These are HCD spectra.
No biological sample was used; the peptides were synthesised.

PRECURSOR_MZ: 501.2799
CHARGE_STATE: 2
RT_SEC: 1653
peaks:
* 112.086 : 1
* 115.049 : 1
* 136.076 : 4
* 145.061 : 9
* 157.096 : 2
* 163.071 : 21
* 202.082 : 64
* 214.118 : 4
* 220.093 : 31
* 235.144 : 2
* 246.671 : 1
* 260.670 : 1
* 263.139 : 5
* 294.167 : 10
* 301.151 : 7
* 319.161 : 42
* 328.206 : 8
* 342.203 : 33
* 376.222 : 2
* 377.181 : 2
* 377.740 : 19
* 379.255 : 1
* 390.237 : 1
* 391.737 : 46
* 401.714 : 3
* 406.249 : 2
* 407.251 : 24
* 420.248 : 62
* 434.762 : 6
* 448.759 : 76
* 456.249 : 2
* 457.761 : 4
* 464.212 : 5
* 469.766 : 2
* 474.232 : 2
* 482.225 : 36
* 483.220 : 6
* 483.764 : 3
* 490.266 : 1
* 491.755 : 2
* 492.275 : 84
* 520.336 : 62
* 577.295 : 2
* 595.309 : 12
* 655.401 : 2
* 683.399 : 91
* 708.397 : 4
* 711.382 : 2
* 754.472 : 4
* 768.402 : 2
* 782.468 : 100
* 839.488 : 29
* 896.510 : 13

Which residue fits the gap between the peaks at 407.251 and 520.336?
A residue mass of 113.084, that of leucine or isoleucine (L/I), matches the observed gap of 113.085.

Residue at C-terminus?
S (serine).

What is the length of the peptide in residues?
It contains 9 residues.

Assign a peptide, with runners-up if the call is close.
RHLLYVGGS (prob. 0.99)

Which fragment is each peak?
immonium R-NH3	112.086
internal GG	115.049
immonium Y	136.076
y2-H2O	145.061
internal VG	157.096
y2	163.071
y3-H2O	202.082
internal VGG	214.118
y3	220.093
internal YV-CO	235.144
b4 2+	260.670
internal YV	263.139
b2	294.167
y4-H2O	301.151
y4	319.161
b5 2+	342.203
internal LYV	376.222
internal YVGG	377.181
a3	379.255
internal LLY	390.237
b6 2+	391.737
b3	407.251
b7 2+	420.248
b8 2+	448.759
y5-H2O	464.212
y5	482.225
parent-H2O 2+	492.275
b4	520.336
y6-H2O	577.295
y6	595.309
a5	655.401
b5	683.399
y7	708.397
a6	754.472
b6	782.468
b7	839.488
b8	896.510

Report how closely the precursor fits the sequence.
-0.2 ppm, based on a calculated m/z of 501.2800.

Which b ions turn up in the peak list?
b2, b3, b4, b5, b6, b7 and b8.

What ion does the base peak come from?
The peak at m/z 782.468 is assigned to b6, which represents the first 6 residues (RHLLYV), charge 1+.

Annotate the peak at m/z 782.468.
Ion b6 is the peak at m/z 782.468: the first 6 residues (RHLLYV), charge 1+.